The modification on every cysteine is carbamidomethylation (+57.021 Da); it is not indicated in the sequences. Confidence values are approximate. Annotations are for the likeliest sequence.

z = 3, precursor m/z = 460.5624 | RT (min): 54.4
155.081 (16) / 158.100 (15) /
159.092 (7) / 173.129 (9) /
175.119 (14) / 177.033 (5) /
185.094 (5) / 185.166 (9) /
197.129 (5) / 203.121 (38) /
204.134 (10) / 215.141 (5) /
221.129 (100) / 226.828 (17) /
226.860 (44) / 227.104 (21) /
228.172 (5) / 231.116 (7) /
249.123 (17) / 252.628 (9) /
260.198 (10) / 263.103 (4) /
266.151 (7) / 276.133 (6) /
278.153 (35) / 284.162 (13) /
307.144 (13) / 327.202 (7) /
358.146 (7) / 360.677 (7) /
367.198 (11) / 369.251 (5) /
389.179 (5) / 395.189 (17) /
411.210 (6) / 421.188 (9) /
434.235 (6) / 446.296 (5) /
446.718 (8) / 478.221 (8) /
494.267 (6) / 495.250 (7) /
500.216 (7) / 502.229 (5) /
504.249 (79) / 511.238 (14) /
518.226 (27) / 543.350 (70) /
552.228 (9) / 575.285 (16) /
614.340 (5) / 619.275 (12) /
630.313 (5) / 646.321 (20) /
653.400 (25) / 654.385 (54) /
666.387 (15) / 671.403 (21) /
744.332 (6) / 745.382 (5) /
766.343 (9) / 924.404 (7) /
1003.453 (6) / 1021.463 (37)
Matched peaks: 278.153 [y2], 504.249 [y4], 252.628 [y4++], 619.275 [y5], 766.343 [y6], 924.404 [y8], 1021.463 [y9], 511.238 [y9++], 575.285 [y10++], 231.116 [b2], 1003.453 [y9-H2O], 502.229 [y9-H2O++], 203.121 [a2], 518.226 [int. PGTFD]
ID: MVKPGTFDPEMK
Probability correct: 99%
PTMs: none | Calculated monoisotopic mass: 1378.6625 Da | Precursor mass error: +2.1 ppm | Explained intensity: 30% | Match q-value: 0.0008 | Taxon: Escherichia coli | Observed mass: 1378.665 Da | Cleavage: one end was not made by the enzyme | Order not fixed by the main ion series: M1-V2, G5-T6, P9-E10, M11-K12

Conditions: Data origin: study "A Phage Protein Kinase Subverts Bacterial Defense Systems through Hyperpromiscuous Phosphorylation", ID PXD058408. The specimen is from Escherichia coli. Sample details: material: cells. Digest: trypsin. How were the ions fragmented? By HCD.